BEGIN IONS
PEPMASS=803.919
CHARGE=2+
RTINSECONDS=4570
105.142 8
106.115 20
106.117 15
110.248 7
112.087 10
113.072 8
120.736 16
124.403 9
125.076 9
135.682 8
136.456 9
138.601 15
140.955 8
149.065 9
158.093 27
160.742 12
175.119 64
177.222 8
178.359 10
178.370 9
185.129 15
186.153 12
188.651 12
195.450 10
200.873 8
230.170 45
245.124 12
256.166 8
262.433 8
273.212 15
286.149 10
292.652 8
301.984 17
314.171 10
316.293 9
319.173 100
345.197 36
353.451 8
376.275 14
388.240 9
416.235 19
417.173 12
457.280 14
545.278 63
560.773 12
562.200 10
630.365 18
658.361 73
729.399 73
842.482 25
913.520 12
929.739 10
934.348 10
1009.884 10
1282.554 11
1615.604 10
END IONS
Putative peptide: [+229.1629]-DAELAIALM[+15.9949]DGSR
Probability correct: 99%
PTMs: a TMT 6/10/11-plex tag on the N-terminus and oxidation on M9 | Intensity explained: 61% | Bonds covered: 9 of 12 | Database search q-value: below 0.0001
Ions assigned:
- 319.173: y3
- 729.399: b5
- 658.361: b4
- 175.119: y1
- 545.278: b3
- 230.170: tag ion
- 345.197: b1
- 158.093: y1-NH3
- 842.482: b6
- 416.235: b2
- 630.365: a4
- 185.129: internal LA
- 417.173: y4-NH3
- 913.520: b7
- 245.124: y2-NH3
- 112.087: R-NH3 immonium
- 314.171: internal AEL
- 388.240: a2
- 256.166: internal AIA

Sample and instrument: Origin (species): Drosophila melanogaster. Experimental condition: material: whole embryos; time: 3-5 h after egg laying (post-MZT); extract: iPOND streptavidin pull-down of EdU-labelled nascent chromatin; multiplexed conditions: EdU pulse and thymidine chase replicates. Proteins were cut into peptides with trypsin. Precursor fragmentation: HCD.